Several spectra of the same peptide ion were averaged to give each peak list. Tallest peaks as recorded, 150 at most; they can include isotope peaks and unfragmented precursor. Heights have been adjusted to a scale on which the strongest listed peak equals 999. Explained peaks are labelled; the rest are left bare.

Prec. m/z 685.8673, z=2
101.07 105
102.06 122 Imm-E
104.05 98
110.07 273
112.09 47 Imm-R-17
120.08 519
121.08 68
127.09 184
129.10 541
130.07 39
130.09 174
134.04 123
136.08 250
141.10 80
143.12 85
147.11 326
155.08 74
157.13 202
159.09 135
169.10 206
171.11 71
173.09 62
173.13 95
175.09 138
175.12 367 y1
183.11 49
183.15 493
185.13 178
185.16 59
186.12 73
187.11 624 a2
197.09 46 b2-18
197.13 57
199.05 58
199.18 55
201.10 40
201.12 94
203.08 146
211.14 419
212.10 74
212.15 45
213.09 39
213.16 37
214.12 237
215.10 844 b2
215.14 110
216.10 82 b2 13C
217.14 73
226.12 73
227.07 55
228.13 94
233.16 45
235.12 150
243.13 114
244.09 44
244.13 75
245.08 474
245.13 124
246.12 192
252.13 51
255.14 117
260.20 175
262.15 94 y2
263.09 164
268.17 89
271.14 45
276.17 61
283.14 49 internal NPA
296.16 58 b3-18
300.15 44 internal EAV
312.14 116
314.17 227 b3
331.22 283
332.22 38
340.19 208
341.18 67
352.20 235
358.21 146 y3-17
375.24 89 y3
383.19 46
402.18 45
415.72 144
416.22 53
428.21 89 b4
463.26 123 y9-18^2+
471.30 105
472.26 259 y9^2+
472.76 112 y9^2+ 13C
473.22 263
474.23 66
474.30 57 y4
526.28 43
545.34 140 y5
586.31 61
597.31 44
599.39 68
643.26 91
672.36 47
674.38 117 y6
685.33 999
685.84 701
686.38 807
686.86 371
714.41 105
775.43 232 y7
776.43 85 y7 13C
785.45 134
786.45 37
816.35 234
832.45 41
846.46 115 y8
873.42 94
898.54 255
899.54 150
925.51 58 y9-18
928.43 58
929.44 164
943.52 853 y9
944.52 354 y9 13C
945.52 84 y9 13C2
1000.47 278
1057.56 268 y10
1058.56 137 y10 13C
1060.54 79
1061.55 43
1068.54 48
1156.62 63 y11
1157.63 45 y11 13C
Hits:
1. DVVNPATEAVISR (99%)
PTMs: none; Elemental formula: C58H99N17O21; Bonds covered: 11 of 12; From protein: Lactaldehyde dehydrogenase (aldA, P25553); Residues: 25-37; Organism: Escherichia coli

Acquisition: The sample was obtained from Escherichia coli. Fragmentation = HCD.